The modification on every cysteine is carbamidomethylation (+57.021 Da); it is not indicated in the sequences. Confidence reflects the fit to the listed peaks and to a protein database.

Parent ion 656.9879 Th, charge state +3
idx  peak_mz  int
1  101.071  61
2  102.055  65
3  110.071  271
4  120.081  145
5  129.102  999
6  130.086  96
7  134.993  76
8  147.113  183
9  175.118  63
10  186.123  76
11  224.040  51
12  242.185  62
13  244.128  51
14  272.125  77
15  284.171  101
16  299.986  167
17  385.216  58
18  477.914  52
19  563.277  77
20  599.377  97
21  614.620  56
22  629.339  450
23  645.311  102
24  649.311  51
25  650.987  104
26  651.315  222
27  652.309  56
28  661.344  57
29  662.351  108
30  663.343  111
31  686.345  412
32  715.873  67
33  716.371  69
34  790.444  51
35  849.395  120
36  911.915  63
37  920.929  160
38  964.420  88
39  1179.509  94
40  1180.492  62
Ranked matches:
1. KGFTEVKSQN[Deamidated]GEFMTHK: confident
Molecular formula: C86H133N23O28S
Precursor error: +0.4 ppm
Matched intensity: 61%
From protein: Caldesmon (CALD1, Q05682)
Location: 486-502
Taxon: Homo sapiens
Peak identities:
| m/z | ion |
|---|---|
| 101.071 | imm Q |
| 102.055 | imm E |
| 110.071 | imm H |
| 120.081 | imm F |
| 129.102 | y1-H2O |
| 130.086 | y1-NH3 |
| 147.113 | y1 |
| 186.123 | b2 |
| 284.171 | y2 |
| 385.216 | y3 |
| 563.277 | b5 |
| 645.311 | y5-H2O |
| 650.987 | precursor-H2O³⁺ |
| 651.315 | precursor-NH3³⁺ |
| 662.351 | b6 |
| 790.444 | b7 |
| 849.395 | y7 |
| 911.915 | b16²⁺ |
| 920.929 | y16²⁺ |
| 964.420 | y8 |
| 1179.509 | y10 |

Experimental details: Sample organism: Homo sapiens. Deep proteome mapping of normal healthy human ureter tissue. Whole-tissue protein extract was prefractionated by OFFGel isoelectric focusing into 12 fractions, each digested and analysed separately, and the resulting proteome was compared qualitatively with urine, urinary exosome, kidney, bladder and prostate databases. Digestion enzyme: trypsin. Method used for fragmentation: HCD.